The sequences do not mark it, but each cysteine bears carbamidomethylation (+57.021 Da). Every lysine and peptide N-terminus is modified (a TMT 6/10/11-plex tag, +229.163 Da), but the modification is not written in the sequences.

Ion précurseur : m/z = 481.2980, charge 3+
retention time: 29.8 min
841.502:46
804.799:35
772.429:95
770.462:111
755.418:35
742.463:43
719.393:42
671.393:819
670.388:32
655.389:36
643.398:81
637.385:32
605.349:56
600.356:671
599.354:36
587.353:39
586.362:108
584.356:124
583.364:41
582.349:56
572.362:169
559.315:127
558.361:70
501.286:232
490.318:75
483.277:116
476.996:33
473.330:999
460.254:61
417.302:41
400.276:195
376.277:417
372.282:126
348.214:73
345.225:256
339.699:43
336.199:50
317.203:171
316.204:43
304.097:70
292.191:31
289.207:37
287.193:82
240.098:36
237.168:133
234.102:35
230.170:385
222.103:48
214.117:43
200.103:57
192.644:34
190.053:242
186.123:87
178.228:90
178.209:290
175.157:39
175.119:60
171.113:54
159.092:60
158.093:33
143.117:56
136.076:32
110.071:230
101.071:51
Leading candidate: SPSVAVAQPK, near certain
Molecular formula: C59[13C]8H114N14[15N]2O18
Calculated mass: 1440.8706 Da
Precursor mass error: +1.1 ppm
Neutral mass: 1440.872 Da
Stretches of unproven order: P2-S3
Ions assigned: 473.330 is y2; 671.393 is b5; 600.356 is b4; 376.277 is y1; 230.170 is tag ion; 501.286 is b3; 317.203 is b1; 572.362 is a4; 237.168 is y2++; 584.356 is y3-NH3; 483.277 is b3-H2O; 770.462 is b6; 643.398 is a5; 200.103 is AQ internal; 582.349 is b4-H2O; 143.117 is VA-CO internal; 171.113 is VA internal; 101.071 is imm(Q); 841.502 is b7; 742.463 is a6; 289.207 is a1

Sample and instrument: The sample originates from Mus musculus. Sample details: run type: fraction series; material: tibialis anterior muscle. The sample was digested using trypsin. Instrument: LTQ Orbitrap Elite (fragmentation by HCD).